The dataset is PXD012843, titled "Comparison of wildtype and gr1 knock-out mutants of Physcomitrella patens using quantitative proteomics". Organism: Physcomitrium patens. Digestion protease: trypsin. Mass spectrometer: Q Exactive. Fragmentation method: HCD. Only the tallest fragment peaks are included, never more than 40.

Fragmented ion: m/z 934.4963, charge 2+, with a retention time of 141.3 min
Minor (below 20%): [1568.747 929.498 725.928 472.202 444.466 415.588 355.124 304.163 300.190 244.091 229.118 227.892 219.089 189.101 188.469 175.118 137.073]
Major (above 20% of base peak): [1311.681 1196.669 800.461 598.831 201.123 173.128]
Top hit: TVVEQDPGLEGNLLVER (0.99)
Chemical formula: C80H134N22O29; Monoisotopic mass: 1866.9687 Da; Mass error: +5.0 ppm; Matched intensity: 75%; Cleavages seen: 8 of 16; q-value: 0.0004; Protein match: D-cysteine desulfhydrase (LOC112292456, A0A2K1JDW4); Position in protein: 207-223; Organism: Physcomitrium patens; Measured neutral mass: 1866.978 Da
Assigned peaks: 1196.669 y11, 201.123 b2, 598.831 y11++, 173.128 a2, 1311.681 y12, 800.461 y7, 229.118 int(VE), 300.190 b3, 929.498 y8, 175.118 y1, 244.091 int(QD), 472.202 int(VEQD), 304.163 y2